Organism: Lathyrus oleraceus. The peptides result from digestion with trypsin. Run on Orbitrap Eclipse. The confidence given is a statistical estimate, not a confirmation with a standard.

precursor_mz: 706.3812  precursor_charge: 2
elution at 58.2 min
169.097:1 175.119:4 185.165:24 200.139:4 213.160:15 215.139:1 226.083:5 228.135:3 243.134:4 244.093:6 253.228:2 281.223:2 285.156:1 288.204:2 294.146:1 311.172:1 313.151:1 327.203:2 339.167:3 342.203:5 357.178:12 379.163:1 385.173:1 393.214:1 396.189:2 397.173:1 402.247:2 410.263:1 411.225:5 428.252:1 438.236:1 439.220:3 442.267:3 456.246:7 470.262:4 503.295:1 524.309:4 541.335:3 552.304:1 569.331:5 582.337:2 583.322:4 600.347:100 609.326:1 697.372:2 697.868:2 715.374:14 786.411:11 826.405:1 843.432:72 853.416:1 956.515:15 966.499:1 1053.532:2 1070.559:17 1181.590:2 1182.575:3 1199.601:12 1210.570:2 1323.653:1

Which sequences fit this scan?
#1 VLENLGADPTNIR: near certain

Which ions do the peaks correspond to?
{"y1+": 175.12, "a2+": 185.17, "int. NL-CO": 200.14, "b2+": 213.16, "int. LE-CO": 215.14, "int. EN-H2O": 226.08, "int. NL": 228.14, "int. LE": 243.13, "int. EN": 244.09, "int. NLG": 285.16, "y2+": 288.20, "int. PTN": 313.15, "int. LEN-H2O": 339.17, "b3+": 342.20, "int. LEN": 357.18, "int. ADPT": 385.17, "y3+": 402.25, "a4+": 428.25, "b4-H2O+": 438.24, "b4-NH3+": 439.22, "b4+": 456.25, "int. LENL": 470.26, "y4+": 503.30, "a5+": 541.34, "b5-NH3+": 552.30, "b5+": 569.33, "y5-H2O+": 582.34, "y5-NH3+": 583.32, "y5+": 600.35, "b6-NH3+": 609.33, "precursor-H2O++": 697.37, "precursor-NH3++": 697.87, "y6+": 715.37, "y7+": 786.41, "y8-NH3+": 826.41, "y8+": 843.43, "y9+": 956.52, "y10-NH3+": 1053.53, "y10+": 1070.56, "y11-H2O+": 1181.59, "y11-NH3+": 1182.58, "y11+": 1199.60}